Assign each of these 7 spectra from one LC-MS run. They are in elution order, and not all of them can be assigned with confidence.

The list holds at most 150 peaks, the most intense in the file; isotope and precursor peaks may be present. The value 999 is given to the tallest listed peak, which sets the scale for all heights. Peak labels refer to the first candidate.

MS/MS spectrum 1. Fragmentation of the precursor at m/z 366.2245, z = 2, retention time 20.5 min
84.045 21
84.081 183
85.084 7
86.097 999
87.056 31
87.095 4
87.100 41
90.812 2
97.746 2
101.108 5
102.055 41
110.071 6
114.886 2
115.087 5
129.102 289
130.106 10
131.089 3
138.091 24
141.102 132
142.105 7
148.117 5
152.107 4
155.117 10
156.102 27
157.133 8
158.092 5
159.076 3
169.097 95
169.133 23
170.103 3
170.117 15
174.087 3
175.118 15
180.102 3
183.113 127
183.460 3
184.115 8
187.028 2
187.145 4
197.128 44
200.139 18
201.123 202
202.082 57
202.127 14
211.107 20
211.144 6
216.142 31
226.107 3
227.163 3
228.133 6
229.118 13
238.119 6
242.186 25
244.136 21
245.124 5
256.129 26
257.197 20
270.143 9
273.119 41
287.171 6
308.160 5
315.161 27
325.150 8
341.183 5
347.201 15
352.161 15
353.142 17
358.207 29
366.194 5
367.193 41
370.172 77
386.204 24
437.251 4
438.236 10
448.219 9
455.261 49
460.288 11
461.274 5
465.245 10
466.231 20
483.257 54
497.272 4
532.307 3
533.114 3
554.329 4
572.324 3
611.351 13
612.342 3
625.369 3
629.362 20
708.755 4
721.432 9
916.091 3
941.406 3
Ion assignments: none made
Plausible peptides: no confident match
Measured neutral mass: 730.434 Da

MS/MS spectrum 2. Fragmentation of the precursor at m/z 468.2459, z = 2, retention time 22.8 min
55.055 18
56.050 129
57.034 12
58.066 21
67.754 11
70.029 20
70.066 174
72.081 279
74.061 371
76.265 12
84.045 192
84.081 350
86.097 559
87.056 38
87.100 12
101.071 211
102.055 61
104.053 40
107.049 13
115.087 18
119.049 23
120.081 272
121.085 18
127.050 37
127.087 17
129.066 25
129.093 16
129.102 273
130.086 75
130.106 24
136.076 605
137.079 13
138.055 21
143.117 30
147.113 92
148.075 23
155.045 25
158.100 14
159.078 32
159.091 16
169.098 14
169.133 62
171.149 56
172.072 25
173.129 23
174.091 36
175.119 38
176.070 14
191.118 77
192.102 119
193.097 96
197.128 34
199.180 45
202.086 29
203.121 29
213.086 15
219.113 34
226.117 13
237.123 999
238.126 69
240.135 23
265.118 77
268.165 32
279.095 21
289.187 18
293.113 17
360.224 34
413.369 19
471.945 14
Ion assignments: none made
Plausible peptides: none found
Measured neutral mass: 934.477 Da

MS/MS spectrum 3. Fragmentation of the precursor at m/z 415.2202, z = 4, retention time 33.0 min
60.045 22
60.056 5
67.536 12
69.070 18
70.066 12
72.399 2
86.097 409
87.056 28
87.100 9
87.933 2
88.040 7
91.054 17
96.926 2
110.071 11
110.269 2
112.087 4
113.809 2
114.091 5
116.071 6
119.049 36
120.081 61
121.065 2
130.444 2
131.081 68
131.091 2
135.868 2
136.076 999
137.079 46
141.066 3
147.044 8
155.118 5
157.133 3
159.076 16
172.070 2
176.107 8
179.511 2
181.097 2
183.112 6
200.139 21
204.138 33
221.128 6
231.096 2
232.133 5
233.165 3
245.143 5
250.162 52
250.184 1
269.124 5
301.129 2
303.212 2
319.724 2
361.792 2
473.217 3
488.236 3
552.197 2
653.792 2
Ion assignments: none made
Plausible peptides: no confident match
Measured neutral mass: 1656.852 Da

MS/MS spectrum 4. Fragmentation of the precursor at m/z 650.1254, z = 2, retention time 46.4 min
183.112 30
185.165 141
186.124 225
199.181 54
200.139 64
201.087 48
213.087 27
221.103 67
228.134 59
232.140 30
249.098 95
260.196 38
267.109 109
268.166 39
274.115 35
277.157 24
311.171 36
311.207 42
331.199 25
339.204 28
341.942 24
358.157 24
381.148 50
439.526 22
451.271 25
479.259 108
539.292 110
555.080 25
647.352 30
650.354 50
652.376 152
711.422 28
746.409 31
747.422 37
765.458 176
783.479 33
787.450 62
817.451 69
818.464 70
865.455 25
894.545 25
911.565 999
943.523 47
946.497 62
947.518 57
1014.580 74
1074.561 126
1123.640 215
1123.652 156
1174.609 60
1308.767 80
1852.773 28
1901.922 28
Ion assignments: none made
Plausible peptides: none found
Measured neutral mass: 1298.236 Da

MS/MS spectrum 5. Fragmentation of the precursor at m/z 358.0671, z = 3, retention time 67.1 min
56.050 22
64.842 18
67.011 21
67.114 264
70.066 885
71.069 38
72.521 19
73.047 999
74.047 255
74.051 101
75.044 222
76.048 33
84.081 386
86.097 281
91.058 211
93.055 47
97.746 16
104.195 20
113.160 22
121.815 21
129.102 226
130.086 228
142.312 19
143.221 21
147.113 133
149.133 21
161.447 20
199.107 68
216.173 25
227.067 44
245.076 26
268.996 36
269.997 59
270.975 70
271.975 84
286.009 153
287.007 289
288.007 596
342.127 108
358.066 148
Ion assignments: none made
Plausible peptides: no confident match
Measured neutral mass: 1071.179 Da

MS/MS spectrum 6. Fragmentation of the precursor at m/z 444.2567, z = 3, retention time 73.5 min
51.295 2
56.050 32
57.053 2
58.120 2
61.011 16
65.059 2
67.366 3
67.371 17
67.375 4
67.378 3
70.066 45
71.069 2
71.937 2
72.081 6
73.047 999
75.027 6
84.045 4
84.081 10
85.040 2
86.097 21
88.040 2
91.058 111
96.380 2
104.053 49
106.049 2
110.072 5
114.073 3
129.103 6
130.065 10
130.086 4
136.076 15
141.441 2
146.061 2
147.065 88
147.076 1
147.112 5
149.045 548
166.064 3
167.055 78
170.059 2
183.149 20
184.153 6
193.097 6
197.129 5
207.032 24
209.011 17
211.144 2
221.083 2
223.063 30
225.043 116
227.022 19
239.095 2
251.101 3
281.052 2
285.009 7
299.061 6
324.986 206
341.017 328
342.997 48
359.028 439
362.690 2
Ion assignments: none made
Plausible peptides: not identified
Measured neutral mass: 1329.748 Da

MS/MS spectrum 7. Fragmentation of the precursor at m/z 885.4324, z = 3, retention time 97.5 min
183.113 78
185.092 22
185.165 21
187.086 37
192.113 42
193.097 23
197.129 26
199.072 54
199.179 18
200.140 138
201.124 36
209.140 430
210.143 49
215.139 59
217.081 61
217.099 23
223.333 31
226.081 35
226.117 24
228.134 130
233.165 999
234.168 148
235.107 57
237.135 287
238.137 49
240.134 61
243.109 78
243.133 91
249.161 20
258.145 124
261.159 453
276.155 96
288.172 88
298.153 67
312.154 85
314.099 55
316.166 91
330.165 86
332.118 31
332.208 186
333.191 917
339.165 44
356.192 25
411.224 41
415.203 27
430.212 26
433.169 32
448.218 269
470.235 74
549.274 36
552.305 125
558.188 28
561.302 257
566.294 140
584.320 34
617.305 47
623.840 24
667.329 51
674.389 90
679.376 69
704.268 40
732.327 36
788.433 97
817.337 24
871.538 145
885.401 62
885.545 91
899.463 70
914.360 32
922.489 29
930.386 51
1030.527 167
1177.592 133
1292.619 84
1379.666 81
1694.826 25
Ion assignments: none made
Plausible peptides: not identified
Measured neutral mass: 2653.275 Da

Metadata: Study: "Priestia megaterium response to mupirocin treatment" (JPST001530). Sample organism: Priestia megaterium NBRC 15308 = ATCC 14581. Recorded for this sample: strain: NBRC 15308 (ATCC 14581). The enzyme used for digestion was trypsin. The instrument in this experiment was Q Exactive.